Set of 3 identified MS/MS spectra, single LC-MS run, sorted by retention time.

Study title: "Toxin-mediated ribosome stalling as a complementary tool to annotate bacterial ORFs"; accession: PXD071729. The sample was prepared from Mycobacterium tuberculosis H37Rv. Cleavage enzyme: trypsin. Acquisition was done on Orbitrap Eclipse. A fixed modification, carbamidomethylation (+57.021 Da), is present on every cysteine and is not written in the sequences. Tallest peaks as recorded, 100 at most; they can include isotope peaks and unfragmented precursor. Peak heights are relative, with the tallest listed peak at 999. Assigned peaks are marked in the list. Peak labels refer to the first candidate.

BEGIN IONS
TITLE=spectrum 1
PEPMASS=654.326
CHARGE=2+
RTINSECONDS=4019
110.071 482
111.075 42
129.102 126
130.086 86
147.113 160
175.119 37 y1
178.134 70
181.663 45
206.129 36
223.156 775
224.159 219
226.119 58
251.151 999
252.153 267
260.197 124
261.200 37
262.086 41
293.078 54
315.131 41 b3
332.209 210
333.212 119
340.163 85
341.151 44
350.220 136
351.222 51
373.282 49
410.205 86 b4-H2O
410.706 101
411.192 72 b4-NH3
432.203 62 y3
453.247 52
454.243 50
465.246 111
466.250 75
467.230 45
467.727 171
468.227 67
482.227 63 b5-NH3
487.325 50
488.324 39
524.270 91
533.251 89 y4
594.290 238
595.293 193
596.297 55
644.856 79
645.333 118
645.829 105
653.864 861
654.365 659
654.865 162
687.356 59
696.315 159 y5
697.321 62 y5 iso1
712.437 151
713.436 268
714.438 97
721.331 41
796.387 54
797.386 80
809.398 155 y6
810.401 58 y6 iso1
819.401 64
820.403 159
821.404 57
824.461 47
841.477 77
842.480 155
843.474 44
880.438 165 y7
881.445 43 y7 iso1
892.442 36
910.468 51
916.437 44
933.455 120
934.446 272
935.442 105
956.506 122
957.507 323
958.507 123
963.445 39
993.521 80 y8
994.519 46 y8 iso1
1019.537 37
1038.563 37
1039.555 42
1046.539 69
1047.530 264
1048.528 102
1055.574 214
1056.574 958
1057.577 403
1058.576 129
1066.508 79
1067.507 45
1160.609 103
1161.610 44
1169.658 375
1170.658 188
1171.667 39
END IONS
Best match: QGELALYTPCR
ID confidence: strong, 90%
Intensity explained: 8% | Cleavages seen: 7 of 10 | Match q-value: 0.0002 | Residues the ladder does not order: Q1-E3, P9-C10
Probable second peptide in the scan: HLVDEPQNLIK (2+), giving y1 147.113, b2 251.151, y2 260.197, b3 350.220, y3 373.282, b4 465.246, y4 487.325, b5 594.290, y6 712.437, b7 819.401, y7 841.477, y8 956.506, y9 1055.574

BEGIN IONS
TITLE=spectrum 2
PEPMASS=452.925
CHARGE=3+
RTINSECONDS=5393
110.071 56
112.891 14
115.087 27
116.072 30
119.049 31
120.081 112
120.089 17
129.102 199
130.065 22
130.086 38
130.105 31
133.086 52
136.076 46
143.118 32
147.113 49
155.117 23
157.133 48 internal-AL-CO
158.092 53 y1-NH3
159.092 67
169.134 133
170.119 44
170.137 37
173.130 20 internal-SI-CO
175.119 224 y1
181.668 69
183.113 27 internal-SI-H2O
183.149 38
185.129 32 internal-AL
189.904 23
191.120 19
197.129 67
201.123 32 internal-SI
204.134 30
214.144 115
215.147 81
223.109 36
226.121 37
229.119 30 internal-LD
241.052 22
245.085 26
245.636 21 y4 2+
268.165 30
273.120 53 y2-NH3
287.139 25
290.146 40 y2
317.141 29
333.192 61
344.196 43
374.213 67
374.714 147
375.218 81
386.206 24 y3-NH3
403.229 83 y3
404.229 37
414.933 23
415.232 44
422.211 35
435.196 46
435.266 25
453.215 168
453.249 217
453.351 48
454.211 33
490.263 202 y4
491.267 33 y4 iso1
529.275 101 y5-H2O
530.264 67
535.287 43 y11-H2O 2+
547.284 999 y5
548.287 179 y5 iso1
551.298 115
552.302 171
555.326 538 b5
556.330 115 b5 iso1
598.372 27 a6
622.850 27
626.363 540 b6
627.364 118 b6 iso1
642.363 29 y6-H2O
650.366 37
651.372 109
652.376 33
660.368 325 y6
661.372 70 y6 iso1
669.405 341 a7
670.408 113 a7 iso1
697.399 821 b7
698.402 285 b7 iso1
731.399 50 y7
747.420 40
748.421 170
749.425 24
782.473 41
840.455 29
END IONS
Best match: RLGLDAALGSIDR
ID confidence: very strong, 99%
Intensity explained: 61% | Cleavages seen: 8 of 12 | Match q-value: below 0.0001 | Residues the ladder does not order: R1-D5
Probable second peptide in the scan: GVPVFAWK (2+), giving y1 147.113, y2 333.192, y3 404.229, y4 551.298, y5 650.366, y6 747.420

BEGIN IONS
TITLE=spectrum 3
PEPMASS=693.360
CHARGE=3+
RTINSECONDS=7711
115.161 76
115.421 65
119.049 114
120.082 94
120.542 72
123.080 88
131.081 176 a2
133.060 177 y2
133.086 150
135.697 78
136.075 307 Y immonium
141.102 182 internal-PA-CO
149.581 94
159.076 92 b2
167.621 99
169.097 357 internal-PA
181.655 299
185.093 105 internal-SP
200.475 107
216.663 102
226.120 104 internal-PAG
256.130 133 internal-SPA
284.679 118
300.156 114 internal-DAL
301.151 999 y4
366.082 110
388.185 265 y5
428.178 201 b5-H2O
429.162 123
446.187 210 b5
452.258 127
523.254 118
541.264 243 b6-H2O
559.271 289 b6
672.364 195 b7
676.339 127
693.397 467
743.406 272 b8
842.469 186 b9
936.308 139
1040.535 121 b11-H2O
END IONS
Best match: SATDALIAVSEYALATLSPAGG
ID confidence: strong, 90%
Intensity explained: 63% | Cleavages seen: 9 of 21 | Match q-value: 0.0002 | Residues the ladder does not order: S1-A2, T3-A5, S10-L17, P19-A20